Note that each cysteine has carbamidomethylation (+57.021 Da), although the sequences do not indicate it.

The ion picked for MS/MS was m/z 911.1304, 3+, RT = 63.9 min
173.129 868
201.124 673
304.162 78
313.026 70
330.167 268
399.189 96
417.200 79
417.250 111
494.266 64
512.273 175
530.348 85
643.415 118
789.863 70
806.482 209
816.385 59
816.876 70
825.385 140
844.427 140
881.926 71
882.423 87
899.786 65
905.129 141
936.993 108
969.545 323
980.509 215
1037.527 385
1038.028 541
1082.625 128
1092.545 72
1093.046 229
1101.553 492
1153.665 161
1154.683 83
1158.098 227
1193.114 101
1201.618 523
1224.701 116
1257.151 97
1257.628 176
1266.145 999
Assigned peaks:
a2 173.129
b2 201.124
y2 304.162
b3 330.167
b4-H2O 399.189
b4 417.200
y3 417.250
b5-H2O 512.273
y5 643.415
b14²⁺ 789.863
y6 806.482
b15-H2O²⁺ 816.385
b15-NH3²⁺ 816.876
b15²⁺ 825.385
y21³⁺ 844.427
b16²⁺ 881.926
b16²⁺ iso1 882.423
p-H2O³⁺ 905.129
y15²⁺ 936.993
y7 969.545
y16²⁺ 980.509
y17²⁺ 1037.527
y17²⁺ iso1 1038.028
y8 1082.625
y18-H2O²⁺ 1092.545
y18-NH3²⁺ 1093.046
y18²⁺ 1101.553
y9 1153.665
y19²⁺ 1158.098
y20²⁺ 1201.618
y10 1224.701
y21-NH3²⁺ 1257.628
y21²⁺ 1266.145
Proposed sequence: TVESLQNSSYNHFAAIYYLLLER
Confidence: 99%
Modifications: none
Monoisotopic mass: 2730.3653 Da
Error: +1.5 ppm
Intensity explained: 94%
Cleavages seen: 15 of 22
Neutral mass: 2730.369 Da
Order not fixed by the main ion series: T1-V2, S9-F13, E22-R23

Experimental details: The sample originates from Homo sapiens. Proteolysis: trypsin. Precursors were fragmented using HCD.